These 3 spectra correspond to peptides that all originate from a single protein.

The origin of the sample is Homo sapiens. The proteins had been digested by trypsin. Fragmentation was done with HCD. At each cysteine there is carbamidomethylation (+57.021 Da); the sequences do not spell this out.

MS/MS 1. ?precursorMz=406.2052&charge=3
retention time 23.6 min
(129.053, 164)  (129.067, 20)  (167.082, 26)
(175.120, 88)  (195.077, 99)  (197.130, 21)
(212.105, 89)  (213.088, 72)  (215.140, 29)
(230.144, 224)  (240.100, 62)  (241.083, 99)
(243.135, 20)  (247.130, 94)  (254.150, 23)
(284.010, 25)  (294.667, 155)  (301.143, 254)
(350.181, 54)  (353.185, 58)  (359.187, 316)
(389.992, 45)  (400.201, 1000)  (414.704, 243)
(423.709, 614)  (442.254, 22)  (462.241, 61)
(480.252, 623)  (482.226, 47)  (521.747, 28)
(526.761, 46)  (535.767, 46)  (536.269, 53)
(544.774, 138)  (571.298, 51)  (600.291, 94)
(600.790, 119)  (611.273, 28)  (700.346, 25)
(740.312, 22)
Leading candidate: QELEEEQRR
Estimated probability: 99%
Could also be: none in contention
Ion assignments: 175.12 -> y1, 230.14 -> y3²⁺, 294.67 -> y4²⁺, 359.19 -> y5²⁺, 423.71 -> y6²⁺, 480.25 -> y7²⁺, 544.77 -> y8²⁺, 521.75 -> b8²⁺, 442.25 -> y3-NH3, 571.30 -> y4-NH3, 700.35 -> y5-NH3, 350.18 -> y5-H2O²⁺, 414.70 -> y6-H2O²⁺, 535.77 -> y8-H2O²⁺, 240.10 -> b2-H2O, 241.08 -> b2-NH3, 353.19 -> b3-H2O, 482.23 -> b4-H2O, 611.27 -> b5-H2O, 740.31 -> b6-H2O, 400.20 -> p-H2O³⁺, 215.14 -> int. EL-CO, 243.14 -> int. EL, 536.27 -> y8-H2O²⁺ iso1

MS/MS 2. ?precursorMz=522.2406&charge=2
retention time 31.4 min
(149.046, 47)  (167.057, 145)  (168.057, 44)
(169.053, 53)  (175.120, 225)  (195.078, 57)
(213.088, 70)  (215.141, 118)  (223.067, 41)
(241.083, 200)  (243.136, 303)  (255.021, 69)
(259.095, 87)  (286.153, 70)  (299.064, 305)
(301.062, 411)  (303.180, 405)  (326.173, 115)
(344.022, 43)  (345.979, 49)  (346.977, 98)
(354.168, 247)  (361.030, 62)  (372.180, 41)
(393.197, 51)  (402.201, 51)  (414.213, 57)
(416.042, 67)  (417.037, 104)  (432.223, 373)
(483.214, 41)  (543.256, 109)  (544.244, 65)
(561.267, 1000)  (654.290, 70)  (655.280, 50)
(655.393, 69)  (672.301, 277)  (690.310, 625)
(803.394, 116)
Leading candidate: [Gln->pyro-Glu]-QELEEEQR
Estimated probability: 99%
Could also be: none in contention
Ion assignments: 175.12 -> y1, 303.18 -> y2, 432.22 -> y3, 561.27 -> y4, 690.31 -> y5, 803.39 -> y6, 402.20 -> y6²⁺, 241.08 -> b2, 354.17 -> b3, 483.21 -> b4, 286.15 -> y2-NH3, 414.21 -> y3-H2O, 543.26 -> y4-H2O, 544.24 -> y4-NH3, 672.30 -> y5-H2O, 393.20 -> y6-H2O²⁺, 213.09 -> a2, 326.17 -> a3, 215.14 -> int. EL-CO, 243.14 -> int. EL, 259.10 -> int. EE, 372.18 -> int. ELE

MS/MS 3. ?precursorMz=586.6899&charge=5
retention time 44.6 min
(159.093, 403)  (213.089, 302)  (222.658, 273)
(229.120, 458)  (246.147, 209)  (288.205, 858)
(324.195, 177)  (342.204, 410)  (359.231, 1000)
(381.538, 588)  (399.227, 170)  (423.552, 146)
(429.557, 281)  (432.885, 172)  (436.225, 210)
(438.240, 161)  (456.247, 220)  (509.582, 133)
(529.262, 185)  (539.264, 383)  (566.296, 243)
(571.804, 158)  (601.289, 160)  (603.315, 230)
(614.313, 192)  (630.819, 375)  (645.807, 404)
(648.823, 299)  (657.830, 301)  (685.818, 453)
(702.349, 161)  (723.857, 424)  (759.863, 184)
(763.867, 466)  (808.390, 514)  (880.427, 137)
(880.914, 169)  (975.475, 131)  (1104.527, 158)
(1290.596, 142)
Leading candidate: RRAEDKDEGIGSPDIWEDEKAEDLR
Estimated probability: 99%
Could also be: none in contention
Ion assignments: 288.21 -> y2, 603.32 -> y5, 975.48 -> y8, 1104.53 -> y9, 1290.60 -> y10, 645.81 -> y10²⁺, 702.35 -> y11²⁺, 759.86 -> y12²⁺, 808.39 -> y13²⁺, 539.26 -> y13³⁺, 436.23 -> b7²⁺, 529.26 -> b9²⁺, 614.31 -> b11²⁺, 657.83 -> b12²⁺, 763.87 -> b14²⁺, 509.58 -> b14³⁺, 648.82 -> b12-H2O²⁺, 213.09 -> int. PD, 229.12 -> int. DI, 159.09 -> immonium W

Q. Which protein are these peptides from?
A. Transcription factor AP-4 (TFAP4, Q01664).

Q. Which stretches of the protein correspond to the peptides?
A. RRAEDKDEGIGSPDIWEDEKAEDLR (128-152), QELEEEQR (286-293), QELEEEQRR (286-294).

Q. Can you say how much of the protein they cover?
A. 34 of 338 residues covered (10%).